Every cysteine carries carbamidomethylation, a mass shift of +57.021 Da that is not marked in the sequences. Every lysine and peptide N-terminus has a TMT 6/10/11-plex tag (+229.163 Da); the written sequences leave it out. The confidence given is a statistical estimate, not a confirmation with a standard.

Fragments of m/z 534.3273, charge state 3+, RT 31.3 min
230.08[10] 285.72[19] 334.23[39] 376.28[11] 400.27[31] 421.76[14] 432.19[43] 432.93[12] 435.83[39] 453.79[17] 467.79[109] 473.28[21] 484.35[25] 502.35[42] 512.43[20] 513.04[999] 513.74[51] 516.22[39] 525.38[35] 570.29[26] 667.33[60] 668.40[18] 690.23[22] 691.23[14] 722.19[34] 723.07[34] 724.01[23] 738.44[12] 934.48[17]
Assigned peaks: y2 473.28 | y3 570.29 | y4 667.33 | y4++ 334.23 | y5 738.44 | b3++ 432.19 | b4 934.48 | b4++ 467.79 | b5++ 516.22 | y4 isotope 668.40
Match: KM(ox)EAPPPK
Probability: 0.99
Modifications: oxidation on M2; Elemental formula: C64[13C]12H128N13[15N]3O18S; Calculated monoisotopic mass: 1599.9627 Da; Protein match: Titin (Ttn, A2ASS6); Organism: Mus musculus; Neutral mass: 1599.960 Da; Order not shown by the fragments: K1-E3, P7-K8

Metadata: This sample is of Mus musculus origin. Protease used: trypsin. MS2 spectra: CID, acquired on Orbitrap Fusion Lumos. Fragment tolerance: 0.5 m/z.